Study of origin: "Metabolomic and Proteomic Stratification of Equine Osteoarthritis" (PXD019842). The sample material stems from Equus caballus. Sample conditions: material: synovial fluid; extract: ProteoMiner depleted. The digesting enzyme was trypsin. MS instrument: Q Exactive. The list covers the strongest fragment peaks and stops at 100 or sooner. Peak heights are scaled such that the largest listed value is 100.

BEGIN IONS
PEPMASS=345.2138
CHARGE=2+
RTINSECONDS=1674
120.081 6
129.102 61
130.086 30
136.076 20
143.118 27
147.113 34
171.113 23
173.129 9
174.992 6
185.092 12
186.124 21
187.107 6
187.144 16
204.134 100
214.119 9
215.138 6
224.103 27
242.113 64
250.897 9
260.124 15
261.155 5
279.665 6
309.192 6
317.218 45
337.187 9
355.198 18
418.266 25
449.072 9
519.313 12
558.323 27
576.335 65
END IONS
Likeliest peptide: LGTTLGK - confident
Modifications: none; Chemical formula: C30H56N8O10; Mass error: +1.6 ppm; Share of listed intensity explained: 82%; Backbone bonds with an ion: 6 of 6; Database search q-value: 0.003; Protein match: Apolipoprotein A-I (APOA1, A0A9L0RR06); Taxon: Equus caballus; Precursor neutral mass: 688.413 Da
Labelled peaks: y1-H2O = 129.10; y1-NH3 = 130.09; a2 = 143.12; y1 = 147.11; b2 = 171.11; y2-H2O = 186.12; y2-NH3 = 187.11; internal-TL-CO = 187.14; y2 = 204.13; internal-TL = 215.14; internal-GTT-H2O = 242.11; internal-GTT = 260.12; y6-H2O^2 = 279.67; y3 = 317.22; b4-H2O = 355.20; y4 = 418.27; y5 = 519.31; y6-H2O = 558.32; y6 = 576.34